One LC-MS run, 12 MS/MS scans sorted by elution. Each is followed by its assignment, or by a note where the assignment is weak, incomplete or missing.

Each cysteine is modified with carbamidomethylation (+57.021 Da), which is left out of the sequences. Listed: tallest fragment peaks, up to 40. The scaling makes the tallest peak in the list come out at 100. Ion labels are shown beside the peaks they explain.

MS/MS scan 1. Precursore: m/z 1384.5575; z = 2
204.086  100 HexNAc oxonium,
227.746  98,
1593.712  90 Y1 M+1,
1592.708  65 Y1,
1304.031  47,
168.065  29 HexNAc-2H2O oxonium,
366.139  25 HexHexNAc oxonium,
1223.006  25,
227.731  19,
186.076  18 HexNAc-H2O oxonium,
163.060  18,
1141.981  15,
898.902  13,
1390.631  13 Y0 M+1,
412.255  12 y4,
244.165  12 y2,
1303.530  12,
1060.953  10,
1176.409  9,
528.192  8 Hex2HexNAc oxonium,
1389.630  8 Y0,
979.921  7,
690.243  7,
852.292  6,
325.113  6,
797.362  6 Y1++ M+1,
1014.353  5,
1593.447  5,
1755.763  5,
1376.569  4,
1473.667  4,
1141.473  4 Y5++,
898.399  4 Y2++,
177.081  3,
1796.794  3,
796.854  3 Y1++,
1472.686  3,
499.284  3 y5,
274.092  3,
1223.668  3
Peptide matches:
1) VETGEN(HexNAc2Hex6)CTSPAPK, 0.90
Modified residues: an N-glycan of composition HexNAc2Hex6 on N6 | Monoisotopic mass: 2767.0999 Da | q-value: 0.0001

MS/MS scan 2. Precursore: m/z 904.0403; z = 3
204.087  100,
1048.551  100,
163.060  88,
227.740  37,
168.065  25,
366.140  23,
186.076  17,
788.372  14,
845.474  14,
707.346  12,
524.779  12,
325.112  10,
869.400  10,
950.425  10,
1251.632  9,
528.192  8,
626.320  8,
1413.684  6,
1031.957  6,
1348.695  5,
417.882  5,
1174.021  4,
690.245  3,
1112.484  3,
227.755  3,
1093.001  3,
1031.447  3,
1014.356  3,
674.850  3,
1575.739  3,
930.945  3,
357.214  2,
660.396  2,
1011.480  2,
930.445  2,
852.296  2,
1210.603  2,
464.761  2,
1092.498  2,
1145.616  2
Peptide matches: no confident match

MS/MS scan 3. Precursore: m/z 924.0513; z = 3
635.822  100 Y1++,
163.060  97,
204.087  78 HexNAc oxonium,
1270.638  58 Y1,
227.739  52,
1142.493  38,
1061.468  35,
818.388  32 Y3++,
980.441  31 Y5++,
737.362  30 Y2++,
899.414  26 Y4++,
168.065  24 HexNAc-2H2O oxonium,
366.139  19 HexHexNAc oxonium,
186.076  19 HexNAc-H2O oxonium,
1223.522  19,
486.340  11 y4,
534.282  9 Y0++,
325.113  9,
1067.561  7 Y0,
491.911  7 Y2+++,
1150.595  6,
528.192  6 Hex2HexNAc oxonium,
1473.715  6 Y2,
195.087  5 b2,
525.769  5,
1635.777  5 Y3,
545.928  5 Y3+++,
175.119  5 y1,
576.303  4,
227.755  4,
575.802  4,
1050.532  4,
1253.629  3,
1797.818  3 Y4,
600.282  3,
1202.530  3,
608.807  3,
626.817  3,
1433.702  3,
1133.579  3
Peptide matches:
1) HGNASDVVLR, glycosylated (about 1703 Da of glycan, composition uncertain), 0.90

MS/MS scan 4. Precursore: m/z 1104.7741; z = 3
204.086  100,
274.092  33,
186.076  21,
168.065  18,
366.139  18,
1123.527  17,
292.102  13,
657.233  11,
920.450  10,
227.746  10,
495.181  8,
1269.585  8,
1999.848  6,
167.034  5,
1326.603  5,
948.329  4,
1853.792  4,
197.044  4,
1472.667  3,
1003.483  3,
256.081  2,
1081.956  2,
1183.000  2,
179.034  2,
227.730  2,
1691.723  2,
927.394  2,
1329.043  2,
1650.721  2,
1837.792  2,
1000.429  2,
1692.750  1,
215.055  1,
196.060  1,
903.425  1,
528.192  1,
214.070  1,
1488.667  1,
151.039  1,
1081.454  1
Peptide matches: unknown

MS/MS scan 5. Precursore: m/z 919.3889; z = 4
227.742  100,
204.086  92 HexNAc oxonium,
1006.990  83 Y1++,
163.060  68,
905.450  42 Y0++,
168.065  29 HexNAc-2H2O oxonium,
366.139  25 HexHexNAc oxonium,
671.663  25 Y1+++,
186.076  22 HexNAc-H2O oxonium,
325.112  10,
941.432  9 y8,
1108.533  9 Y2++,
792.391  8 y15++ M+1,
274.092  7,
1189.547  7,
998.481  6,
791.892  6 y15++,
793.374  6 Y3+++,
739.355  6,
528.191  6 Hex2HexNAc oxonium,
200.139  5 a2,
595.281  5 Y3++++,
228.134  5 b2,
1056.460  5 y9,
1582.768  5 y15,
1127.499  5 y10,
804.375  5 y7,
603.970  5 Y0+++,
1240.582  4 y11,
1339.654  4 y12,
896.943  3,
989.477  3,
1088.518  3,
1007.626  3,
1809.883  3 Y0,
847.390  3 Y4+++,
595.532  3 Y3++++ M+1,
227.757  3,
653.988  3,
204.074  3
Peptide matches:
1) NISGVVLADHSGSFHNR carrying about 1865 Da of N-glycan of unsettled composition, 0.90

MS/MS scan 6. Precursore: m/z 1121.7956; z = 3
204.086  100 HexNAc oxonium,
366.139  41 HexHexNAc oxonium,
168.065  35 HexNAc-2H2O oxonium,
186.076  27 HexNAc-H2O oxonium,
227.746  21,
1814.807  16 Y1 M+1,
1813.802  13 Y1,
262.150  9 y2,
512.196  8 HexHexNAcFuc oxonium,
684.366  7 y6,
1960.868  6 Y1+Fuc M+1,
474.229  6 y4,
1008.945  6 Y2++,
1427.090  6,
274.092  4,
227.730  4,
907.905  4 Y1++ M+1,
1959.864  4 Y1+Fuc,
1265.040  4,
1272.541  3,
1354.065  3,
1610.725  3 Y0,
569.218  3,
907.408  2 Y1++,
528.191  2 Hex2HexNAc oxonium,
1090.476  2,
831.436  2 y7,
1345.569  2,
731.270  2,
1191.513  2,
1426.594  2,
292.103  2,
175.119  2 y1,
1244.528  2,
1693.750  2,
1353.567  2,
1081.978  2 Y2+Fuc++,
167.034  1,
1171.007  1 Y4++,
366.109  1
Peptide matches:
1) FENQTCFPLPDSR carrying about 1753 Da of N-glycan of unsettled composition, 0.90

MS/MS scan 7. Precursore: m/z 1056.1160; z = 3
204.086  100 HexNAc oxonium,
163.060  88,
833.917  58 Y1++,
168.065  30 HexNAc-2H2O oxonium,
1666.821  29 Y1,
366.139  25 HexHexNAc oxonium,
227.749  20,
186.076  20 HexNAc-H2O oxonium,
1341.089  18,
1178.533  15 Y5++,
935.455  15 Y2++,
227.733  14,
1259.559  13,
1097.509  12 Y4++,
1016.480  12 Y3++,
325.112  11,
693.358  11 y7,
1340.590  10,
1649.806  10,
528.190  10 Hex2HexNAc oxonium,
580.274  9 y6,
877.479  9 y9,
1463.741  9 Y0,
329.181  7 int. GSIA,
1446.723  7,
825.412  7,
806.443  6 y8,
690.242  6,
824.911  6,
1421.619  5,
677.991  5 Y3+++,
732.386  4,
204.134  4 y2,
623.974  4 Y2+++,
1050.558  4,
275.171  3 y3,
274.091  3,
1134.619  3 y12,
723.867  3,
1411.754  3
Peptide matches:
1) QSN(HexNAc2Hex8)GSIAIISSMAGK, 0.90
Modified residues: an N-glycan of composition HexNAc2Hex8 on N3 | Monoisotopic mass: 3165.3263 Da | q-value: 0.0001

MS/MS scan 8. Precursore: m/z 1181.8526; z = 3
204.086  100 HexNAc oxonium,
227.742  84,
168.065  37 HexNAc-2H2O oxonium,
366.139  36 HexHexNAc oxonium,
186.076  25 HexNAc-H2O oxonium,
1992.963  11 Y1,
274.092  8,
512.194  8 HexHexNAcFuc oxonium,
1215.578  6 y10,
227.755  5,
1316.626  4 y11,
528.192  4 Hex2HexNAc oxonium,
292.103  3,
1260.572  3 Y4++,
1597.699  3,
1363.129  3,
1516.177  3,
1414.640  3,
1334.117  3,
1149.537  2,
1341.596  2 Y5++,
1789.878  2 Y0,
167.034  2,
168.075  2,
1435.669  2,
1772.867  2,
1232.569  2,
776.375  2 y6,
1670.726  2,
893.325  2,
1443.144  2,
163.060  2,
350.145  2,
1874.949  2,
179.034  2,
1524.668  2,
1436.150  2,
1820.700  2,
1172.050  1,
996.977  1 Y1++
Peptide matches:
1) FLNVTPNVEVNVECR carrying about 1753 Da of N-glycan of unsettled composition, taking the precursor as the M+1 isotope peak, 0.90

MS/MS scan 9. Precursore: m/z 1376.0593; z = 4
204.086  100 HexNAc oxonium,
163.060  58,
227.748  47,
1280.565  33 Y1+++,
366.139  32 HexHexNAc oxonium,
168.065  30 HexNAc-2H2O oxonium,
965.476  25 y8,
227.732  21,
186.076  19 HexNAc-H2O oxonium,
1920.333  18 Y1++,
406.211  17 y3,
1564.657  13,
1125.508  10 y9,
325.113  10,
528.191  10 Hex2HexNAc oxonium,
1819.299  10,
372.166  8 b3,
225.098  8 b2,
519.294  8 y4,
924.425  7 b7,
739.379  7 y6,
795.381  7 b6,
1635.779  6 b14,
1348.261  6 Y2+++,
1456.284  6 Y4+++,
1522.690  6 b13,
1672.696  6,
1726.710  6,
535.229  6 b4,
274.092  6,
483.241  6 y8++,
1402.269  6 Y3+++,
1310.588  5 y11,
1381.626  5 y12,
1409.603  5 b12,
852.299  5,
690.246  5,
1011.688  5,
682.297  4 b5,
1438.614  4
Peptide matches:
1) SHFYFLEGQNDALLCGNSSDAGQCPEGYICVK with an N-glycan of about 1865 Da, composition not settled, 0.90

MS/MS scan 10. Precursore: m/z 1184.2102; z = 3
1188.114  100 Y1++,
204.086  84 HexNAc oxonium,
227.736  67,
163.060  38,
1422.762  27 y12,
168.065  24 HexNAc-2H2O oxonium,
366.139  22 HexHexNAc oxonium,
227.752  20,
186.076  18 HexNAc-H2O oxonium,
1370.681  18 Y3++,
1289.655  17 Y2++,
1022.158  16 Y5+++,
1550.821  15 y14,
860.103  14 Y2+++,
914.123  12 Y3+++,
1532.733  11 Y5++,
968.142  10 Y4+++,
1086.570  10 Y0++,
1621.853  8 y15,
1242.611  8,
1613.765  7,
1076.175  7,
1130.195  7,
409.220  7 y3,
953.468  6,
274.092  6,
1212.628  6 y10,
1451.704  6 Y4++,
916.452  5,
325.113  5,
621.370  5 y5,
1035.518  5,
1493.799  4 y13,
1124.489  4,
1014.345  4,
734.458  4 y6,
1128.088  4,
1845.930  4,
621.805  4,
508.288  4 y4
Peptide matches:
1) LN(HexNAc2Hex6)VSHAGAPLGEEYILVFSR, 0.90
Modified residues: an N-glycan of composition HexNAc2Hex6 on N2 | Monoisotopic mass: 3549.6132 Da | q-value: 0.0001

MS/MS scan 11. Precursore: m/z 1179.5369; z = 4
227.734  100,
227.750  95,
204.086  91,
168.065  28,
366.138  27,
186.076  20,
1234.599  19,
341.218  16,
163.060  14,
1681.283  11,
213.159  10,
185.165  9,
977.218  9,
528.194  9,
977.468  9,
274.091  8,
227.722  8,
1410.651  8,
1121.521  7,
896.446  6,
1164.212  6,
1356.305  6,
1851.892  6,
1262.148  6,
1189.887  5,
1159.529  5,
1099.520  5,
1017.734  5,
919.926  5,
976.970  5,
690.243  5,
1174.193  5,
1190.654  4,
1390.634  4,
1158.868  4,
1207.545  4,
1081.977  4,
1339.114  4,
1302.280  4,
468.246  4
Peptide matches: no reliable match

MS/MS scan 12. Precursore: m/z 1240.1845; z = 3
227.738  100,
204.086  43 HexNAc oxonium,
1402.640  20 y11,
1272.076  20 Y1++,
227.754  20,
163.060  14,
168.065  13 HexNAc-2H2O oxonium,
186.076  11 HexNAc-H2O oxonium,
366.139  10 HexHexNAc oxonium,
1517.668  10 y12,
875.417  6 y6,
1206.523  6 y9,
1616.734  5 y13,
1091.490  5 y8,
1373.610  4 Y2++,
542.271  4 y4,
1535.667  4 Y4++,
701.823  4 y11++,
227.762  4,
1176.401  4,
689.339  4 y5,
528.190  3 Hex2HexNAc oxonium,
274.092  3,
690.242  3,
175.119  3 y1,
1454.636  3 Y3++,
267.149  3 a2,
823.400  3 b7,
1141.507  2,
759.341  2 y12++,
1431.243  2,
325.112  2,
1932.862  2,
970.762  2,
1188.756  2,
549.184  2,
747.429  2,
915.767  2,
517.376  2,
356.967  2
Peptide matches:
1) FFN(HexNAc2Hex6)DSIVDPVDSEWFGFYR, 0.90
Modified residues: an N-glycan of composition HexNAc2Hex6 on N3 | Monoisotopic mass: 3717.5292 Da | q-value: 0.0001

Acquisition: Digested with trypsin. Fragmentation mode: HCD.